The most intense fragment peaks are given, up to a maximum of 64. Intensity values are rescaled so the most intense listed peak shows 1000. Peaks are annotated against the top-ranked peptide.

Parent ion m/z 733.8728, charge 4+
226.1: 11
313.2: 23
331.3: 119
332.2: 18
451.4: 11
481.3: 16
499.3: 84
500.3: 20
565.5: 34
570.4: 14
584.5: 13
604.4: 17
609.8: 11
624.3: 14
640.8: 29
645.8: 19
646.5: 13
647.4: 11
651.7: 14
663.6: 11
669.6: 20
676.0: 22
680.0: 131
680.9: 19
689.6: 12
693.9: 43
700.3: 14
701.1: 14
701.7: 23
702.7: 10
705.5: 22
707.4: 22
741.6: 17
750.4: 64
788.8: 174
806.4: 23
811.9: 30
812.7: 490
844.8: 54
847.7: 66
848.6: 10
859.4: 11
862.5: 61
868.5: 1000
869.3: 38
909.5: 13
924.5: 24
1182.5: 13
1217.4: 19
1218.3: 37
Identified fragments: 331.3 (y4), 499.3 (y6 +PA), 847.7 (b14++), 565.5 (b14+++), 669.6 (b18+++), 788.8 (b21+++ +LED), 868.5 (b24+++ +APA), 313.2 (y4-H2O), 500.3 (y6 isotope)
Hits: {"[iTRAQ8plex]-RPAAPSAPDSARPDPGASLEDAPAPAGS": "firm"}
PTMs: an iTRAQ 8-plex tag on the N-terminus
Theoretical neutral mass: 2931.4629 Da
Precursor mass error: -0.3 ppm
Explained intensity: 51%
Backbone bonds with an ion: 5 of 27
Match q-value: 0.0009
Observed mass: 2931.462 Da

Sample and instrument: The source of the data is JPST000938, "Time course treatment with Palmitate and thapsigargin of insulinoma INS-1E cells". Sample source (organism): Rattus rattus. For digestion, trypsin was used. Acquisition details: instrument LTQ Orbitrap Velos, fragmentation CID. Fragment masses are of low resolution, good to about 0.5 m/z.